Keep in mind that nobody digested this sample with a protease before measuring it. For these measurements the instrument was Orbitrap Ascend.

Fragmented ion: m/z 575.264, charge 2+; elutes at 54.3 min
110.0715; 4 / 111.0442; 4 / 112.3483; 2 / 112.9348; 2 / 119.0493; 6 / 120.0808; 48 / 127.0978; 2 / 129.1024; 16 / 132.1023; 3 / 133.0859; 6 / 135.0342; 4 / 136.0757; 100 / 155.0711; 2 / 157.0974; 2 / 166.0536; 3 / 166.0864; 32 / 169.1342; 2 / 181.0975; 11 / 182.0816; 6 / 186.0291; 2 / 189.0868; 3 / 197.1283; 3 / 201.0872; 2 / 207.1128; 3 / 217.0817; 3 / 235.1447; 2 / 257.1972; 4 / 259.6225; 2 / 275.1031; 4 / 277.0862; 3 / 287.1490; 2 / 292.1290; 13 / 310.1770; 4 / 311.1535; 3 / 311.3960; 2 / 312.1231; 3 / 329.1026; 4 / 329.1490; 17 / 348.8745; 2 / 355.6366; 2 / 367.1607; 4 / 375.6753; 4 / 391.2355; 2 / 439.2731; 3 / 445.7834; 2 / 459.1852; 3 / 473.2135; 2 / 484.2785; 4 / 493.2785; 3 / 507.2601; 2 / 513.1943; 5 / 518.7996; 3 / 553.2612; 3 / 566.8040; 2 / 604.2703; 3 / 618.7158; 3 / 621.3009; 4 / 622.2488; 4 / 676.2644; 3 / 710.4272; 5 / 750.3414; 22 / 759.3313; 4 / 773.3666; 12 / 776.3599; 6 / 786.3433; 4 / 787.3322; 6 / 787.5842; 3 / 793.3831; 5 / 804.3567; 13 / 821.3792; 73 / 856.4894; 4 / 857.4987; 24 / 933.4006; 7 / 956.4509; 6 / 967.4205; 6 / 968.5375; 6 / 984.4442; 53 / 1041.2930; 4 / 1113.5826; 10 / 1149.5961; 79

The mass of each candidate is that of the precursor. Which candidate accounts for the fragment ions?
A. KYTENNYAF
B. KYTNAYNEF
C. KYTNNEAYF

KYTNNEAYF, option C. b and y ions with a match: 4 for A, 3 for B and 9 for C.

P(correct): 99%
Peak identities: 136.0757 is Y immonium, 821.3792 is b7, 984.4442 is b8, 120.0808 is F immonium, 166.0864 is y1, 750.3414 is b6, 329.1490 is y2, 804.3567 is b7-NH3, 967.4205 is b8-NH3, 956.4509 is a8, 793.3831 is a7, 621.3009 is b5, 375.6753 is b6^2, 367.1607 is b6-NH3^2, 311.1535 is b5^2, 459.1852 is internal TNNE, 604.2703 is b5-NH3, 507.2601 is b4, 201.0872 is internal EA